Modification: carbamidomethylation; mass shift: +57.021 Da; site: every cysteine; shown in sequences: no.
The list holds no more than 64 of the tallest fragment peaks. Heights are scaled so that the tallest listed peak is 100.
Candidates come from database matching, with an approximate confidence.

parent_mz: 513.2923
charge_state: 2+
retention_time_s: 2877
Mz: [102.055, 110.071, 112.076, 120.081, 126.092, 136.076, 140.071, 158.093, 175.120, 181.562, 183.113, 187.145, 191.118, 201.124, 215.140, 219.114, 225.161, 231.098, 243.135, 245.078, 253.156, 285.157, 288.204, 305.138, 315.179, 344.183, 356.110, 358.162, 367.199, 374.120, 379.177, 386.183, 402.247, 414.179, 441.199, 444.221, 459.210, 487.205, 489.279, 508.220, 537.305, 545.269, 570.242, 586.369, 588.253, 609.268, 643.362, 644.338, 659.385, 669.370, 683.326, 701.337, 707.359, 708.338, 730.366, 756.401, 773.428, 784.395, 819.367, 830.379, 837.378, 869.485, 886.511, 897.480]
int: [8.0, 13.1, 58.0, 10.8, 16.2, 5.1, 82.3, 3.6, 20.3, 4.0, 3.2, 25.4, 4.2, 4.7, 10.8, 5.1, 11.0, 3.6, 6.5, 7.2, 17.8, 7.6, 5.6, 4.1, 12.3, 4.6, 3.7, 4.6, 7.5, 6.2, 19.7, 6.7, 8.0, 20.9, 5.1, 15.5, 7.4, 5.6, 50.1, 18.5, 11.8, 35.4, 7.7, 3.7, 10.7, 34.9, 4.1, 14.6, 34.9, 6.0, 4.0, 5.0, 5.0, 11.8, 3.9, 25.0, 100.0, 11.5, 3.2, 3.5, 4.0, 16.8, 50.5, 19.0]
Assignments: a1+ = 112.076, imm K(ac)-NH3 = 126.092, b1+ = 140.071, y1-NH3+ = 158.093, y1+ = 175.120, a2+ = 225.161, b2+ = 253.156, internal NK(+42.01) = 285.157, y2+ = 288.204, b3+ = 367.199, y3+ = 402.247, y4+ = 489.279, b4+ = 537.305, y5+ = 659.385, y6-NH3+ = 756.401, y6+ = 773.428, y7-NH3+ = 869.485, y7+ = 886.511
Call: (+42.01)-PLNK(+42.01)SNIR
Posterior probability: 99%
Modified residues: acetylation on the N-terminus and acetylation on K4 | Elemental formula: C44H76N14O14 | Precursor error: +3.4 ppm | Share of listed intensity explained: 55% | Cleavages seen: 7 of 7 | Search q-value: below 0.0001 | Neutral mass: 1024.570 Da

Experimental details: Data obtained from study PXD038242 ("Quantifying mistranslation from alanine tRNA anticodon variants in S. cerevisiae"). Sample organism: Saccharomyces cerevisiae. The study measures how much alanine is wrongly incorporated into yeast proteins when cells express one of 57 alanine tRNAs with altered anticodons. Each strain carries a single-copy plasmid with one tRNA variant under doxycycline induction, and the proteome is analysed by LC-MS/MS to detect substitutions of the codon-specified amino acid by alanine. The protease used was trypsin. Fragmentation by HCD; spectra measured on Orbitrap Eclipse.